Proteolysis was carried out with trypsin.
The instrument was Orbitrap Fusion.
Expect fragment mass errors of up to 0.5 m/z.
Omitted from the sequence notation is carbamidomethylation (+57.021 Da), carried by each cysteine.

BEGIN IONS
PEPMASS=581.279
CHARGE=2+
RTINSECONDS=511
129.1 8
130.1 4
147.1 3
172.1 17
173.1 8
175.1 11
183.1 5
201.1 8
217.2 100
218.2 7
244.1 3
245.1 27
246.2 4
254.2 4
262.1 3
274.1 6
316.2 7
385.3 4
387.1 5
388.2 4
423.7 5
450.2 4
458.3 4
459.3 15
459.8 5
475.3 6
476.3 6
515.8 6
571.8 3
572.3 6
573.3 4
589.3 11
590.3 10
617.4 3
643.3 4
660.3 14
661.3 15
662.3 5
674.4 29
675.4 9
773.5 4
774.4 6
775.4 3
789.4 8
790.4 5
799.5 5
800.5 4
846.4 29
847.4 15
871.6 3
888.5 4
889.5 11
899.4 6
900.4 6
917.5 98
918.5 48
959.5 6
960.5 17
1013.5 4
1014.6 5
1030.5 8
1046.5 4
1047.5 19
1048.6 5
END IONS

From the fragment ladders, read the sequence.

Given a precursor m/z of 581.279 and a charge of 2+, the neutral mass equals 1160.543 Da.

In the y series, reading runs from the C-terminus and begins at water plus a proton (19.018):
y1 175.1: +156.1 = R
y3 459.3: +284.2 = possibly F + H, or H + M(+15.99), or K/Q + R (order not shown)
y5 617.4: +158.1 = possibly A + S, or G + T (order not shown)
y6 674.4: +57.0 = G
y7 789.4: +115.0 = D
y8 846.4: +57.0 = G
y9 917.5: +71.1 = A
y10 1030.5: +113.0 = L/I
MH+ exceeds the last y ion by 131.1, corresponding to M

The b series is read from the N-terminus and starts from a proton (1.007):
b2 245.1: +244.1 = possibly D + E, or F + P, or L/I + M, or M(+15.99) + P (order not shown)
b3 316.2: +71.1 = A

These steps get as far as MLAGDG<gap 158.1><gap 284.2>R, leaving the gaps open. Each L may be isoleucine.

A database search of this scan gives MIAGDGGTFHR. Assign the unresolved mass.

The gap of 158.1 is GT, calculated 158.069.
The gap of 284.2 is FH, calculated 284.127.
Its calculated mass is 1160.540 Da, and the precursor gives 1160.543.

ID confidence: firm, 99%
Interpreted peaks: 175.1 -> y1; 459.3 -> y3; 617.4 -> y5; 674.4 -> y6; 789.4 -> y7; 846.4 -> y8; 423.7 -> y8++; 917.5 -> y9; 1030.5 -> y10; 515.8 -> y10++; 245.1 -> b2; 316.2 -> b3; 899.4 -> y9-H2O; 900.4 -> y9-NH3; 1013.5 -> y10-NH3; 217.2 -> a2; 959.5 -> a10; 572.3 -> precursor-H2O++; 675.4 -> y6 iso1; 790.4 -> y7 iso1; 847.4 -> y8 iso1; 918.5 -> y9 iso1